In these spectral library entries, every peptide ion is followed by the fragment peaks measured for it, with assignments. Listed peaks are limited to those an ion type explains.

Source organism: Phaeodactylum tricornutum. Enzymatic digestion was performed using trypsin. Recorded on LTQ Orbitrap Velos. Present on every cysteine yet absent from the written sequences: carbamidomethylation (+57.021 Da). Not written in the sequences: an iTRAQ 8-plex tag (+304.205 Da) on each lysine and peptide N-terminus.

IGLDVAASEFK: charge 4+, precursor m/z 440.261
(102.055,22) = immonium E
(131.081,3) = int(AS-CO)
(141.066,3) = int(AS-H2O)
(143.081,6) = int(AA)
(143.118,13) = int(GL-CO)
(159.076,5) = int(AS)
(171.113,13) = int(GL)
(187.108,13) = int(DV-CO)
(189.087,8) = int(SE-CO)
(199.071,8) = int(SE-H2O)
(212.103,7) = int(AAS-H2O)
(215.103,10) = int(DV)
(217.082,17) = int(SE)
(226.161,5) = y1²⁺
(229.118,3) = int(LD)
(230.113,4) = int(AAS)
(242.150,2) = int(VAA)
(270.108,7) = int(ASE-H2O)
(286.140,29) = int(GLD)
(288.120,3) = int(ASE)
(299.695,29) = y2²⁺
(305.209,27) = whole tag
(355.210,3) = y3-H2O²⁺
(357.178,6) = int(DVAA)
(359.155,2) = int(AASE)
(364.149,2) = int(SEF)
(385.206,3) = int(GLDV)
(390.300,4) = a1
(398.728,4) = y4-H2O²⁺
(399.224,5) = int(LDVA)
(407.733,3) = y4²⁺
(418.293,37) = b1
(434.246,4) = y5-H2O²⁺
(451.315,100) = y1
(469.762,4) = y6-H2O²⁺
(475.315,46) = b2
(560.400,2) = a3
(588.400,10) = b3
(598.384,65) = y2
(703.426,86) = b4
(709.414,5) = y3-H2O
(727.427,12) = y3
(774.500,1) = a5
(796.449,3) = y4-H2O
(802.494,31) = b5
(814.458,18) = y4
(867.487,3) = y5-H2O
(873.531,15) = b6
(885.495,10) = y5
(938.525,2) = y6-H2O
(944.566,5) = b7
(956.530,7) = y6
(1013.592,6) = b8-H2O
Confidence: 0.99